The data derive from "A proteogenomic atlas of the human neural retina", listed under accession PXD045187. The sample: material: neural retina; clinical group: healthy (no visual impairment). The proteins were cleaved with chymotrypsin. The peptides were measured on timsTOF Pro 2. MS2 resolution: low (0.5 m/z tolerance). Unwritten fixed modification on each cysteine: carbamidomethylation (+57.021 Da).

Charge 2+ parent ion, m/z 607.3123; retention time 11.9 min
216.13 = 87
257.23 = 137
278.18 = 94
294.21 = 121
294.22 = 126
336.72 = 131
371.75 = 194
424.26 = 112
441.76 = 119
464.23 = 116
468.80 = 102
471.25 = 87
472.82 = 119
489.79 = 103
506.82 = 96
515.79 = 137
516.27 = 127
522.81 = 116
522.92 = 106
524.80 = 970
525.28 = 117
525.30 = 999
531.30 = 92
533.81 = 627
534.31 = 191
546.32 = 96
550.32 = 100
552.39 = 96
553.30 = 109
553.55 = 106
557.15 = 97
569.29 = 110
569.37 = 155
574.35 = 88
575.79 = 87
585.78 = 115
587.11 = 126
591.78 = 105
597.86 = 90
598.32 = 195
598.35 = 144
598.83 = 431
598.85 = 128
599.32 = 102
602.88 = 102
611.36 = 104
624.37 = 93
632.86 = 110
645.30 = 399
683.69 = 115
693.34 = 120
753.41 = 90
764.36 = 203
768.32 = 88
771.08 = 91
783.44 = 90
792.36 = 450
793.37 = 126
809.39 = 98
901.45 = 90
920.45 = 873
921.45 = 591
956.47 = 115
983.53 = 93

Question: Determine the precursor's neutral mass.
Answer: 1212.610 Da, which is the difference m/z − 1.00728 multiplied by 2.

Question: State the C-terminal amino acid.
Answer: It is phenylalanine (F).

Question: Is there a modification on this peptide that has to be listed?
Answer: No reportable modification.

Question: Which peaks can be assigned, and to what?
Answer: 294.22 -> y(2) +KF, 569.37 -> y(4) +FK, 956.47 -> y(7) +EEE, 516.27 -> b(4), 645.30 -> b(5) +E, 792.36 -> b(6) +F, 920.45 -> b(7) +K, 524.80 -> b(8)²⁺ +K, 809.39 -> y(6)-H2O, 598.32 -> p-H2O²⁺, 793.37 -> b(6)+i, 921.45 -> b(7)+i

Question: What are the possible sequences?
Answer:
* RTEEEFKKF 99%

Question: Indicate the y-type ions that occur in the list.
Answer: y2, y4 and y7.

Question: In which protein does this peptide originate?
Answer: Protein disulfide-isomerase A3 (PDIA3, P30101), residues 140 to 148.

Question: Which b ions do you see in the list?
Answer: b4, b5, b6, b7 and b8.